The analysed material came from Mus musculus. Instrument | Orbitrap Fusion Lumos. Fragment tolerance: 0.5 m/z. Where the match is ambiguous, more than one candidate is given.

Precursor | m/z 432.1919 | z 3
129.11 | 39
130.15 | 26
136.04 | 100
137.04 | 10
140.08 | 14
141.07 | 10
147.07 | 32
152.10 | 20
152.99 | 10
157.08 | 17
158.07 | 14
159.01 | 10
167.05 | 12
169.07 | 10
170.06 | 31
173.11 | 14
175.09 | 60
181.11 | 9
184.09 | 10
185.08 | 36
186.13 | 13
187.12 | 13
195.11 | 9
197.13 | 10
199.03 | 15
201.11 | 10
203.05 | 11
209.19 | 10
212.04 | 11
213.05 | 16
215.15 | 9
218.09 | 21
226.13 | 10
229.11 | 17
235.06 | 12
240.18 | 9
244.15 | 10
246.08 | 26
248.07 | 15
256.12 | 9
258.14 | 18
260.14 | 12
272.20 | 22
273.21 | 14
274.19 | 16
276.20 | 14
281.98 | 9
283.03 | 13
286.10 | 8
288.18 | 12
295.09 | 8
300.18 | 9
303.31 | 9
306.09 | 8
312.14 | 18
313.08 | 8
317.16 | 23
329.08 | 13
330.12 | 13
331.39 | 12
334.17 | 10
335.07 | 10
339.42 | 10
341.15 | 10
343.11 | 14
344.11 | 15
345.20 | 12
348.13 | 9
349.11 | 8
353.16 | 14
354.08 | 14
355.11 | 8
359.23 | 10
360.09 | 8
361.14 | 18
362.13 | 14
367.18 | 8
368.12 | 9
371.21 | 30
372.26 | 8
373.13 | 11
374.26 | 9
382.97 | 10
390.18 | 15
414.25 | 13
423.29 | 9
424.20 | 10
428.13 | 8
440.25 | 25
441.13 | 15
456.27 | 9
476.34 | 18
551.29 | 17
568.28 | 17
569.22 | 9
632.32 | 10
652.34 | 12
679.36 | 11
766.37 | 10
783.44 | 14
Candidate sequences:
#1 NMAPS[+79.9663]QQSPVR, probability 0.90
#2 NMAPSQQS[+79.9663]PVR, probability 0.05
Localization is not certain.
Modified residues: phosphorylation on S5 | Elemental formula: C49H84N17O20PS | Theoretical neutral mass: 1293.5537 Da | Precursor mass error: +0.1 ppm | Explained intensity: 13% | Bonds covered: 5 of 10 | Organism: Mus musculus | Observed mass: 1293.554 Da | Order not fixed by the main ion series: N1-M2, P4-S8
Peak annotations (top candidate): 157.08 [y1-18], 175.09 [y1], 218.09 [a2], 246.08 [b2], 274.19 [y2], 317.16 [b3], 371.21 [y3], 372.26 [y3 iso1]